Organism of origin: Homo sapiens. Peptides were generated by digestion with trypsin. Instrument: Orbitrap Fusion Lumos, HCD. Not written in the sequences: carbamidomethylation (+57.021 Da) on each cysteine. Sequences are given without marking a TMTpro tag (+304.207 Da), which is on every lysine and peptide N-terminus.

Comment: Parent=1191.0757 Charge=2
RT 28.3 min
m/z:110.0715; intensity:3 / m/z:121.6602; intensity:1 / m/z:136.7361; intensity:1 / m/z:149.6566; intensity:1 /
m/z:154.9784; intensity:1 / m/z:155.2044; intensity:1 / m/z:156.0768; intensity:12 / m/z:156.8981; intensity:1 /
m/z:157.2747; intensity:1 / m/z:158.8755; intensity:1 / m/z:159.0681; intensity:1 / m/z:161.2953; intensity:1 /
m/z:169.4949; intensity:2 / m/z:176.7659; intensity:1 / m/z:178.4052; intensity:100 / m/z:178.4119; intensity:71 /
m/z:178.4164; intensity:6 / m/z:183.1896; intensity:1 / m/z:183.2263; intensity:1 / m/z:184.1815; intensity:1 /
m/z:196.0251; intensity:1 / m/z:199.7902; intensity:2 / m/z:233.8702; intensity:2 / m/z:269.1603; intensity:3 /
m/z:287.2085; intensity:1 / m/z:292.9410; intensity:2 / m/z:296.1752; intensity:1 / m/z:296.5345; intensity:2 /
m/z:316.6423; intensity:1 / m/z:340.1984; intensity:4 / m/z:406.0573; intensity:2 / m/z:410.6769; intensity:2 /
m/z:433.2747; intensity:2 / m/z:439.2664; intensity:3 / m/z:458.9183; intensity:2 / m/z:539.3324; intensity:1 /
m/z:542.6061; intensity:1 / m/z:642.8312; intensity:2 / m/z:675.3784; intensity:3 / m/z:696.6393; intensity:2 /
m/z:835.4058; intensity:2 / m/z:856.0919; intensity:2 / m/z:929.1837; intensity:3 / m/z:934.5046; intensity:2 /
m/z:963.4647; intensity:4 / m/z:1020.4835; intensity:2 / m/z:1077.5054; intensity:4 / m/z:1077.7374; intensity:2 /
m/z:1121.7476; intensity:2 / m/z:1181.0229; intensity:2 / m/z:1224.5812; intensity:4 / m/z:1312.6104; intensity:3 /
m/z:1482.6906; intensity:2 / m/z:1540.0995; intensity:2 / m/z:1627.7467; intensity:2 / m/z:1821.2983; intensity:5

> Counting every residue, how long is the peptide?
Number of residues: 19.

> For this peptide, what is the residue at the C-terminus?
Histidine, symbol H.

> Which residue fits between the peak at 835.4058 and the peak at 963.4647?
Gap of 128.0589 observed, consistent with residue mass 128.0586 for glutamine (Q).

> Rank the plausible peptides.
QQNCQGGFSSTQDTVVALH
Confidence in the match: almost certain

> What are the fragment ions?
110.0715 = immonium H, 156.0768 = y1, 269.1603 = y2, 340.1984 = y3, 433.2747 = b1, 439.2664 = y4, 675.3784 = b3, 835.4058 = b4, 963.4647 = b5, 1020.4835 = b6, 1077.5054 = b7, 1224.5812 = b8, 1627.7467 = b12

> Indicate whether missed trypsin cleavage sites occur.
The peptide contains none.